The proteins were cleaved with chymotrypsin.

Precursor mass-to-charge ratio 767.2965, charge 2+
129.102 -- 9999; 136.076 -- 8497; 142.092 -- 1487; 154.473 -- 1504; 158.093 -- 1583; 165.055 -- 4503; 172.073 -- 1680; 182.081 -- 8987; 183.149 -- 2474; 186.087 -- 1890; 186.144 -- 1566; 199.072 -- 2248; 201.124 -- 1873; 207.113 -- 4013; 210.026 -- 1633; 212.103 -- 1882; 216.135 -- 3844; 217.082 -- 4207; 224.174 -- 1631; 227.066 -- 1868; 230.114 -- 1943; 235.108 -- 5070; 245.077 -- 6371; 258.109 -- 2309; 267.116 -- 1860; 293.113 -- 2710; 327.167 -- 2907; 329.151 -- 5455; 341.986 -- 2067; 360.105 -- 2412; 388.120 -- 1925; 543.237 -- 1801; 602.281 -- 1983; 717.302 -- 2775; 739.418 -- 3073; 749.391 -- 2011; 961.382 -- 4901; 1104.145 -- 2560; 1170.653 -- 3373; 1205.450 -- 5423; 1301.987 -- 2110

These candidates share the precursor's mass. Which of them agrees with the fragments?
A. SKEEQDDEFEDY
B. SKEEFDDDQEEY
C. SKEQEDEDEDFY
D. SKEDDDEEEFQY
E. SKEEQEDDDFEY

C, peptide SKEQEDEDEDFY. b and y ion matches: 5 for A, 2 for B, 7 for C, 2 for D and 4 for E.

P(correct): 99%
What each peak is: 136.076 Y immonium; 182.081 y1; 216.135 b2; 327.167 b3-H2O; 329.151 y2; 360.105 int DED; 602.281 b5; 717.302 b6; 961.382 b8; 1205.450 b10